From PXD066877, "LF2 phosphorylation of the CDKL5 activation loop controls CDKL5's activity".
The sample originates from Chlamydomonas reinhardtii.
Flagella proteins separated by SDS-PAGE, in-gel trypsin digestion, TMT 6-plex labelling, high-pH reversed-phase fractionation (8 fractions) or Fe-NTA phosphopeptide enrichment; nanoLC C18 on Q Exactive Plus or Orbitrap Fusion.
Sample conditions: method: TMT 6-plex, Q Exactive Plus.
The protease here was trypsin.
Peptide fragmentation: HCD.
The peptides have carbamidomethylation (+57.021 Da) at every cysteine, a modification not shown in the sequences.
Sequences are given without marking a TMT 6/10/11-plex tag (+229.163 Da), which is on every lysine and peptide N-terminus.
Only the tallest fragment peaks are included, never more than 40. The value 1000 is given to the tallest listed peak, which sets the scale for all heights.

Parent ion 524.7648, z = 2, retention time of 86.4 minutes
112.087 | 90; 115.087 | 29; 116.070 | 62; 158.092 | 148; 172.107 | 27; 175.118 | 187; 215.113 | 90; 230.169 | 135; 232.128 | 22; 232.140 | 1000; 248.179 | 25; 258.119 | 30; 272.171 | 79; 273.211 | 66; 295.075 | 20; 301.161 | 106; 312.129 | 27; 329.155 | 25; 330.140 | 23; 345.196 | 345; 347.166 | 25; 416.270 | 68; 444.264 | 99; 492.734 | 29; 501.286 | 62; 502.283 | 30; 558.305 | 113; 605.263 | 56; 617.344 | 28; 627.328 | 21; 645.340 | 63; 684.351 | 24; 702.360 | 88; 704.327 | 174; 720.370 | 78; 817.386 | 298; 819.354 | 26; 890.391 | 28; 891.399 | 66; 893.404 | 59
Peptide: DVNSGDGR, probability 0.99
PTMs: only the fixed ones
Molecular formula: C38[13C]4H70N13[15N]O17
Explained intensity: 78%
Protein match: Golgi apparatus protein 1 (CHLRE_01g005050v5, A8JFZ2)
Organism: Chlamydomonas reinhardtii
Order not fixed by the main ion series: none
Peaks accounted for:
- 175.118: y1
- 232.140: y2
- 347.166: y3
- 605.263: y6
- 704.327: y7
- 345.196: b1
- 444.264: b2
- 558.305: b3
- 645.340: b4
- 702.360: b5
- 817.386: b6
- 158.092: y1-NH3
- 215.113: y2-NH3
- 329.155: y3-H2O
- 330.140: y3-NH3
- 627.328: b4-H2O
- 684.351: b5-H2O
- 416.270: a2
- 617.344: a4
- 112.087: imm. R-NH3
- 230.169: cleaved tag